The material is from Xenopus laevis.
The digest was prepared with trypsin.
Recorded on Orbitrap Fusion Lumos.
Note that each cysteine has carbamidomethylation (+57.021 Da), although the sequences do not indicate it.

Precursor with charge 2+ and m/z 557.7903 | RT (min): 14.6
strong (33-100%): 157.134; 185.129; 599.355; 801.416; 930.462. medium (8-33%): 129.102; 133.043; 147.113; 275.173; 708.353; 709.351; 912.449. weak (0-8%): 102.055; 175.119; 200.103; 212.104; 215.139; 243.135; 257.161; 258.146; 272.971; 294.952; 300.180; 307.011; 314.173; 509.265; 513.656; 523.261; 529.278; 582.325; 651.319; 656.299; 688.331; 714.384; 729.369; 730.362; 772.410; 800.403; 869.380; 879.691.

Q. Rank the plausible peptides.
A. {"ALESDPNLQK": 0.99}

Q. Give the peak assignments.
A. immonium E 102.055, y1-H2O 129.102, y1 147.113, a2 157.134, b2 185.129, internal PN 212.104, internal LE-CO 215.139, internal LE 243.135, y2-H2O 257.161, y2-NH3 258.146, y2 275.173, y5²⁺ 300.180, b3 314.173, y5-NH3 582.325, y5 599.355, y6 714.384, y7 801.416, y8-H2O 912.449, y8 930.462